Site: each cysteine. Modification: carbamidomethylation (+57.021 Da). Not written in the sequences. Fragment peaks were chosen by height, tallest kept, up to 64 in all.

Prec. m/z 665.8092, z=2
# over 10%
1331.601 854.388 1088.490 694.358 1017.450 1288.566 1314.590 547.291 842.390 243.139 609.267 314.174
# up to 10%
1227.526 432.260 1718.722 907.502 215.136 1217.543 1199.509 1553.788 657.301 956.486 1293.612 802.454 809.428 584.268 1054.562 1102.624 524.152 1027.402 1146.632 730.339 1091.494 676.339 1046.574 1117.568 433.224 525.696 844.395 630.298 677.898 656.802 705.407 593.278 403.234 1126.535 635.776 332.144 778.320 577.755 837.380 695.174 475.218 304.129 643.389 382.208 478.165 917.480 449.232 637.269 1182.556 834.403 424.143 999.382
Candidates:
1. LEAYCFDGVTR (prob. 0.99)
Molecular formula: C58H87N15O19S; Monoisotopic mass: 1329.6023 Da; Share of listed intensity explained: 51%; Bonds covered: 7 of 10; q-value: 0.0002; Neutral mass: 1329.604 Da; Residues whose order the peaks leave open: G8-R11
Fragment assignments: {"b2": 243.139, "b3": 314.174, "y4": 432.260, "y5": 547.291, "y10++": 609.267, "b5": 637.269, "precursor-H2O++": 656.802, "precursor-NH3++": 657.301, "y6-H2O": 676.339, "y6": 694.358, "y7": 854.388, "y8": 1017.450, "y9": 1088.490, "y10-H2O": 1199.509, "y10": 1217.543}

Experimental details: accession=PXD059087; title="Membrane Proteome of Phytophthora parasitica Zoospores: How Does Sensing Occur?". Material from Phytophthora nicotianae was analysed. Sample details: material: zoospore flagella membrane fraction; time: zoospore stage; medium: V8 liquid medium, then 2% water agar for 7 days, zoospores released in water; extract: membrane-enriched (Mem-PER), SDS-PAGE gel band in-gel tryptic digest. Proteins were subjected to digestion with trypsin. The instrument was timsTOF Pro.